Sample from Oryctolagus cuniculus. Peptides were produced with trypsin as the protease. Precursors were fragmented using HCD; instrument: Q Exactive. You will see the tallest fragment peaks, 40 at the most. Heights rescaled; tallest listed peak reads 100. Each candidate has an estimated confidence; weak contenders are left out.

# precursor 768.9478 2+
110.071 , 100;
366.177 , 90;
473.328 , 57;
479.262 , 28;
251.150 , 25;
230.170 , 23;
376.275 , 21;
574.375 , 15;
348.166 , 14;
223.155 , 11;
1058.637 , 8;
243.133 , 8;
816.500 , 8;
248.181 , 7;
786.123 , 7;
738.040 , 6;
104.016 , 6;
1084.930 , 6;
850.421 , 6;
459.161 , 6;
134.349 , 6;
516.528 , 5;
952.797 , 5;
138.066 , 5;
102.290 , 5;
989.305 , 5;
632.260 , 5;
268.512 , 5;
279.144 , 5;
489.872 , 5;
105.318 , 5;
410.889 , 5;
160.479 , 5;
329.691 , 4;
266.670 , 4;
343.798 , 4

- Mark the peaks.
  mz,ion
110.071,immonium H
223.155,int LH-CO
230.170,intact tag
243.133,int LE
251.150,int LH
348.166,b3-H2O
366.177,b3
376.275,y1
473.328,y2
479.262,b4
574.375,y3
816.500,y5
1058.637,y7

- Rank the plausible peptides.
  DLHLLEEITPK(tmt)
Est. probability: 99%
Next best: -

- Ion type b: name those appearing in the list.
  b3 and b4.

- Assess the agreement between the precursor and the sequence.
  theoretical_mz=768.9454; error=+3.2 ppm.